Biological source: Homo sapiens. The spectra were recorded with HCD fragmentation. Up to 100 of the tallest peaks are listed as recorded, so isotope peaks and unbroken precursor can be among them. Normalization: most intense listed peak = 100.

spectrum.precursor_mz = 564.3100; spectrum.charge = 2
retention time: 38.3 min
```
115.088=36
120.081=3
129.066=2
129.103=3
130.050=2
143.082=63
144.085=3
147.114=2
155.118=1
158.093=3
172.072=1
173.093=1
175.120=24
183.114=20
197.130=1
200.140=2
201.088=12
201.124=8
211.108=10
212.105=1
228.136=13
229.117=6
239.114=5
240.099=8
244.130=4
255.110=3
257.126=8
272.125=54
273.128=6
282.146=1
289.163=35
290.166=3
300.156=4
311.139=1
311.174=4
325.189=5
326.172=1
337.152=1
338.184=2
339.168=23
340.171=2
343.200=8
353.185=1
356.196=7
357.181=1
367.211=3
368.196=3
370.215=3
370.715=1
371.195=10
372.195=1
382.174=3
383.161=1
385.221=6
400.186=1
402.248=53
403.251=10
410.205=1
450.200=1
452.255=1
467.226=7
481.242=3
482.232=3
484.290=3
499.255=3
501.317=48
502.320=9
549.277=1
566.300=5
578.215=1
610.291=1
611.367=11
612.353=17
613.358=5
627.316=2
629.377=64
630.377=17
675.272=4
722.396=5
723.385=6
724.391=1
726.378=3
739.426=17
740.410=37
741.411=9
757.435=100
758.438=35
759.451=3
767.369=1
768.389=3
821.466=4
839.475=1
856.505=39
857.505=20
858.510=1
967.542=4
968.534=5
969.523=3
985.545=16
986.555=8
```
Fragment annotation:
757.435	y6
629.377	y5
143.082	b2
272.125	b3
402.248	y3
501.317	y4
856.505	y7
740.410	y6-NH3
115.088	a2
758.438	y6 iso1
289.163	y2
175.120	y1
339.168	EVQ-H2O internal
857.505	y7 iso1
612.353	y5-NH3
630.377	y5 iso1
985.545	y8
228.136	VQ internal
201.088	AE internal
403.251	y3 iso1
211.108	EV-H2O internal
371.195	b4
741.411	y6-NH3 iso1
502.320	y4 iso1
343.200	a4
201.124	EV-CO internal
986.555	y8 iso1
257.126	QQ internal
356.196	VQQ internal
229.117	EV internal
385.221	y3-NH3
273.128	b3 iso1
613.358	y5-NH3 iso1
300.156	AEV internal
967.542	y8-H2O
244.130	a3
484.290	y4-NH3
144.085	b2 iso1
158.093	y1-NH3
290.166	y2 iso1
499.255	b5
481.242	b5-H2O
726.378	b7
482.232	b5-NH3
340.171	EVQ-H2O internal iso1
627.316	b6
200.140	VQ-CO internal
839.475	b8
372.195	b4 iso1
353.185	b4-H2O
173.093	AE-CO internal
610.291	b6-NH3
858.510	y7 iso2
282.146	AEV-H2O internal
357.181	EVQ internal
Peptide matches:
1. AAEVQQVLNR 90%
Calculated monoisotopic mass: 1126.6095 Da; Precursor error: -3.6 ppm; Intensity explained: 84%